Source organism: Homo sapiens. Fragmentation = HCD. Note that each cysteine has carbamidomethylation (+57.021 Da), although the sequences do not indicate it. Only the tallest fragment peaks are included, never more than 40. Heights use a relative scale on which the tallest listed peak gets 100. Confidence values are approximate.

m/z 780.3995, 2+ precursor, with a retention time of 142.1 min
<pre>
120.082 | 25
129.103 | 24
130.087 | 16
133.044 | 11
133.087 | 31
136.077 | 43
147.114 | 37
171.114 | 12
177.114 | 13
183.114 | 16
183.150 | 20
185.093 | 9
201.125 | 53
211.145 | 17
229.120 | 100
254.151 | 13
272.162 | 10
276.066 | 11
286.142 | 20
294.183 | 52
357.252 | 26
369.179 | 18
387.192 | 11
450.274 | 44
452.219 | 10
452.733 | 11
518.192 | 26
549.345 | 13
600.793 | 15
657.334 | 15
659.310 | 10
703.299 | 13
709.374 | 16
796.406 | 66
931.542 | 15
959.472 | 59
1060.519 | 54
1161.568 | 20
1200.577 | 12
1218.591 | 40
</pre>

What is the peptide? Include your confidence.
IDLGTTYSCVGVFK
Assignment confidence: very strong

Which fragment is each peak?
120.082,immonium F
129.103,y1-H2O
130.087,y1-NH3
133.044,immonium C(cam)
136.077,immonium Y
147.114,y1
171.114,LG internal
201.125,a2
229.120,b2
254.151,LGT-H2O internal
272.162,LGT internal
286.142,DLG internal
294.183,y2
387.192,DLGT internal
450.274,y4
549.345,y5
600.793,y11-H2O^2
657.334,y12-H2O^2
709.374,y6
796.406,y7
959.472,y8
1060.519,y9
1161.568,y10
1200.577,y11-H2O
1218.591,y11

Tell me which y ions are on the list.
y1, y2, y4, y5, y6, y7, y8, y9, y10 and y11.

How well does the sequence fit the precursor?
The deviation from the calculated m/z of 780.3923 is +9.2 ppm.

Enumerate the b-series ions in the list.
b2.

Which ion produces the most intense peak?
m/z 229.120 is due to b2, that is, the first 2 residues (ID), charge 1+.